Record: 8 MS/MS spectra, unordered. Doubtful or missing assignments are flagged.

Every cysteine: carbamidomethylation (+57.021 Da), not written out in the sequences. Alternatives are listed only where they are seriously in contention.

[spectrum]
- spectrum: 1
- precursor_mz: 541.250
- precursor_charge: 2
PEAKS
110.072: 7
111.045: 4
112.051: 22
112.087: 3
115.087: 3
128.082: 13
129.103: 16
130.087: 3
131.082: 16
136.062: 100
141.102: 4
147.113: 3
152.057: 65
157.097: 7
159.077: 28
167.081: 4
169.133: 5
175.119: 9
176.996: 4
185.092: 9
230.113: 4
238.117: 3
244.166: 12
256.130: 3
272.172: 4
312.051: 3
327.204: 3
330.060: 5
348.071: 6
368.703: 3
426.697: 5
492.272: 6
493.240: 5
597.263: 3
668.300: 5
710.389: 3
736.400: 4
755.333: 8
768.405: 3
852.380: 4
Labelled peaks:
- b2, 159.077
- y1-H2O, 129.103
- a2, 131.082
- y2, 244.166
- y7, 755.333
- y8++, 426.697
- y6, 668.300
- b3, 230.113
- y8, 852.380
- y1, 147.113
- y3-H3PO4, 327.204
- APS internal, 256.130
- y1-NH3, 130.087
- y5, 597.263
- APS-H2O internal, 238.117
Top hit: SAAPSAATT[Phospho]PK
Chance of being right: 85%
Close rivals: SAAPSAAT[Phospho]TPK - 15%
Elemental formula: C42H73N12O19P | Theoretical neutral mass: 1080.4853 Da | Bond coverage: 7 of 10

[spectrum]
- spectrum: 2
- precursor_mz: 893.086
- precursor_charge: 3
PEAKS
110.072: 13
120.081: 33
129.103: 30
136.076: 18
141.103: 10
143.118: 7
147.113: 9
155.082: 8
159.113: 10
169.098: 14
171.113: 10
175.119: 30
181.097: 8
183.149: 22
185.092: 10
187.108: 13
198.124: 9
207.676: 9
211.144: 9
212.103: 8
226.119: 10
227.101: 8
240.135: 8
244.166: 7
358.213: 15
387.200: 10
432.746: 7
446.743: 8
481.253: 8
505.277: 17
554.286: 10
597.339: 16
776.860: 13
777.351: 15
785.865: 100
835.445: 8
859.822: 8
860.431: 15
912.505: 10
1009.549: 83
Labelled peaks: no assignments
Top hit: no confident match

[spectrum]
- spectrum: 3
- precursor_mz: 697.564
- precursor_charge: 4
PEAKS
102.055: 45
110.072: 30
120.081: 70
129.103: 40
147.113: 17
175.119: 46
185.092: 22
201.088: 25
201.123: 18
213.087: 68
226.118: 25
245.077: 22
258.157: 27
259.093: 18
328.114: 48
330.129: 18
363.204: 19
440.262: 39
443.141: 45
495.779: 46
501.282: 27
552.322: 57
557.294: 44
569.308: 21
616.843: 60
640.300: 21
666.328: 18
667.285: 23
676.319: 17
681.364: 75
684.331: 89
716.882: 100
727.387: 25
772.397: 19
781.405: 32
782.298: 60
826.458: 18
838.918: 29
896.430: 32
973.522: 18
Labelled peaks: no assignments
Top hit: none found

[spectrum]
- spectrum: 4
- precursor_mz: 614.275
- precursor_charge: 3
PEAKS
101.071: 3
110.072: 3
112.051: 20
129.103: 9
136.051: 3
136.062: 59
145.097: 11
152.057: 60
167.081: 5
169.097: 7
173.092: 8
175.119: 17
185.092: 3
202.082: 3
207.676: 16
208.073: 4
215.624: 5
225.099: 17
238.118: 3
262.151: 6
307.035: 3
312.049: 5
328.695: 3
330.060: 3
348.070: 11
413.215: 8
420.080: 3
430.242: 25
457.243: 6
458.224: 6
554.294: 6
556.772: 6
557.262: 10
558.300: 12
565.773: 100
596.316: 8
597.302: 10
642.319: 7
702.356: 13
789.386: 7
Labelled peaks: no assignments
Top hit: unidentified

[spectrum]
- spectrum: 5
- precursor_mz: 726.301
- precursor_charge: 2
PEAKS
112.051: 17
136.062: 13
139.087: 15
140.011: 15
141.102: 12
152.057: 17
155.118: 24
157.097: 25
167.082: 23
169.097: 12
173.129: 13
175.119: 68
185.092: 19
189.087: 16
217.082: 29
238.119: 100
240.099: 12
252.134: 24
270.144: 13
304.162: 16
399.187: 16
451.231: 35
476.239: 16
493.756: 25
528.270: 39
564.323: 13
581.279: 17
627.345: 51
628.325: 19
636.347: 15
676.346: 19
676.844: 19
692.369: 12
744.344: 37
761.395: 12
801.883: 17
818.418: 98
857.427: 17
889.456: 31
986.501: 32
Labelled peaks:
- y7-H3PO4, 818.418
- y1, 175.119
- y3, 451.231
- y9-H3PO4, 986.501
- y8-H3PO4, 889.456
- y9-H3PO4++, 493.756
- y2, 304.162
- a2, 173.129
- b3-H3PO4, 270.144
- y6-H3PO4, 761.395
- y5, 692.369
Top hit: LSS[Phospho]PAGS[Phospho]QIFER
Chance of being right: 55%
Close rivals: LS[Phospho]SPAGS[Phospho]QIFER - 40%

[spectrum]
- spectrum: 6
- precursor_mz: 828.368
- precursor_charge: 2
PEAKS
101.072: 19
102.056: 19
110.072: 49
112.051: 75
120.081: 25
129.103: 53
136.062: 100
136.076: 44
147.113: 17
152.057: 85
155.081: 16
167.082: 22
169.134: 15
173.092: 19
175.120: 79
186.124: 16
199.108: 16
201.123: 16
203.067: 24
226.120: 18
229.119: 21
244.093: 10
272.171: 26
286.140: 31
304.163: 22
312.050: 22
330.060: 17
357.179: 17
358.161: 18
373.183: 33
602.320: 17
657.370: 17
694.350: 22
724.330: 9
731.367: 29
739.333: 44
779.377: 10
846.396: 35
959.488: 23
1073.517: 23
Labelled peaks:
- y1, 175.120
- y7-H3PO4, 846.396
- y3-H3PO4, 373.183
- b3, 286.140
- y6-H3PO4, 731.367
- y9-H3PO4, 1073.517
- y8-H3PO4, 959.488
- y2, 304.163
- b7-H2O, 694.350
- Imm-Q, 101.072
- Imm-E, 102.056
- IDE internal, 358.161
- y5-H3PO4, 602.320
- b4, 357.179
- parent-H3PO4++, 779.377
- GDA internal, 244.093
Top hit: LGDAQNIDETKS[Phospho]ER
Chance of being right: 90%
Close rivals: LGDAQNIDET[Phospho]KSER - 10%
Elemental formula: C63H107N20O30P | Theoretical neutral mass: 1654.7200 Da | Bond coverage: 4 of 13

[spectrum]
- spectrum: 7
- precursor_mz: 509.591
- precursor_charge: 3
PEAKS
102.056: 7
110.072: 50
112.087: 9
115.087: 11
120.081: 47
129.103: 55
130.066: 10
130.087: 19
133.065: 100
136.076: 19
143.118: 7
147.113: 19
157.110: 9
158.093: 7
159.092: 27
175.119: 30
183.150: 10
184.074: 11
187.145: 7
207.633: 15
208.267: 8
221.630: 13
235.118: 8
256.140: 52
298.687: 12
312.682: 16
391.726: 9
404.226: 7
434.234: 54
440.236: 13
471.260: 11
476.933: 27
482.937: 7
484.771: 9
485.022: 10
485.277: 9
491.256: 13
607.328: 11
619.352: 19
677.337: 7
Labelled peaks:
- y1-H2O, 129.103
- b4-H3PO4++, 256.140
- parent-H3PO4+++, 476.933
- Imm-W, 159.092
- y1, 147.113
- y6, 619.352
- y1-NH3, 130.087
- b5-H3PO4++, 312.682
- y4-NH3++, 207.633
- b3++, 221.630
- Imm-R-NH3, 112.087
- b2++, 157.110
- y11-NH3++, 677.337
- Imm-E, 102.056
Top hit: RRES[Phospho]IWSTAGRK
Chance of being right: 99%
Elemental formula: C61H104N23O21P | Theoretical neutral mass: 1525.7515 Da | Bond coverage: 4 of 11

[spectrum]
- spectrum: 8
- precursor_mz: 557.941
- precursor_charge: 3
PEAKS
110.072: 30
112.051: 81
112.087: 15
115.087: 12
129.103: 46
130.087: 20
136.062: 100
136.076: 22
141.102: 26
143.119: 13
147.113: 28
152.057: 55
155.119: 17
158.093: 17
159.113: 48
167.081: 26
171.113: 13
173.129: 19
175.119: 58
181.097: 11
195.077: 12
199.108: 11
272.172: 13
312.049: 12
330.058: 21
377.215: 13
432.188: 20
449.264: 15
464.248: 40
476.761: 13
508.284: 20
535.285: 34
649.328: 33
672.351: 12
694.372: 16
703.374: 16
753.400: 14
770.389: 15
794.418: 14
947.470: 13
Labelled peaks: no assignments
Top hit: no reliable match

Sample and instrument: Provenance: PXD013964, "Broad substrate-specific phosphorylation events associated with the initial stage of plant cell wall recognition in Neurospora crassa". Species: Neurospora crassa. Instrument | Q Exactive.